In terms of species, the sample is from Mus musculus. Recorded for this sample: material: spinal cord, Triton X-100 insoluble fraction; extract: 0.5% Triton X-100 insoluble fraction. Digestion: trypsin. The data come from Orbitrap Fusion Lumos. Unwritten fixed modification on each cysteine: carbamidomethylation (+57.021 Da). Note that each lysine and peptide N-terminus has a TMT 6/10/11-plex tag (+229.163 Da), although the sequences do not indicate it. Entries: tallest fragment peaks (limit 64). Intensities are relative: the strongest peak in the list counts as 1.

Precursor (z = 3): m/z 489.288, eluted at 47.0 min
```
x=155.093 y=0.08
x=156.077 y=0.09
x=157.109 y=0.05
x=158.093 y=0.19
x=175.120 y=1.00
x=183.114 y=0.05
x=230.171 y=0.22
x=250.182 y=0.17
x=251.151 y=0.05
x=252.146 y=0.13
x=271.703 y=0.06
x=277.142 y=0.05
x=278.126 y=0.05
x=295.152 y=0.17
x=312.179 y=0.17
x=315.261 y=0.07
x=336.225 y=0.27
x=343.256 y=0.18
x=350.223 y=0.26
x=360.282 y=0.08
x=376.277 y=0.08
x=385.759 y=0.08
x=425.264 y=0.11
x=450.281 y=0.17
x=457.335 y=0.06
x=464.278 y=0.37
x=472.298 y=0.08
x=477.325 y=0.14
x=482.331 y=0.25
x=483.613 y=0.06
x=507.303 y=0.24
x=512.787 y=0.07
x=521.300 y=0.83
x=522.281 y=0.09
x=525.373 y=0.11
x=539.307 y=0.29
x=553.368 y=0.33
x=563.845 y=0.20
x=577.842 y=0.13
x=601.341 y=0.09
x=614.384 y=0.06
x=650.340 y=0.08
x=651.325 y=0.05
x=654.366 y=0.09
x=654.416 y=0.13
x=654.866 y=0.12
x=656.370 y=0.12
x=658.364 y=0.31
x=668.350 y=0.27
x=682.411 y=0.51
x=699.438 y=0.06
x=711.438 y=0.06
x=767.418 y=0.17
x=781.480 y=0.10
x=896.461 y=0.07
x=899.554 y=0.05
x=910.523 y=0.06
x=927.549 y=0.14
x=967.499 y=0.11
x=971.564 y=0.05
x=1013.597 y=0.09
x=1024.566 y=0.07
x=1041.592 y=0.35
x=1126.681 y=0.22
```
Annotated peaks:
175.120  y1
521.300  b7²⁺
682.411  b4-NH3
464.278  b6²⁺
1041.592  b7
553.368  b3-NH3
539.307  y4
668.350  y5
350.223  b4²⁺
482.331  b2-NH3
230.171  intact tag
158.093  y1-NH3
343.256  b1
312.179  y2
767.418  y6
295.152  y2-NH3
250.182  b2²⁺
927.549  b6
577.842  b8²⁺
967.499  y8
425.264  y3
781.480  b5-NH3
1013.597  a7
522.281  y4-NH3
650.340  y5-H2O
315.261  a1
896.461  y7
1024.566  b7-NH3
512.787  b7-NH3²⁺
910.523  b6-NH3
483.613  p-NH3³⁺
699.438  b4
157.109  y1-H2O
251.151  int(LH)
651.325  y5-NH3
899.554  a6
Leading candidate: LRAEVENLHR - 0.99
Modified residues: only the fixed ones | Formula: C60[13C]4H109N20[15N]O18 | Theoretical neutral mass: 1464.8364 Da | Explained intensity: 69% | Bond coverage: 9 of 9 | Organism: Mus musculus | Precursor neutral mass: 1464.842 Da
Likely co-fragmented peptide: LEEGPPHTK [z=3] - y1 376.277, b2 472.298, y2 477.325, b3 601.341, y3 614.384, b4 658.364, y4 711.438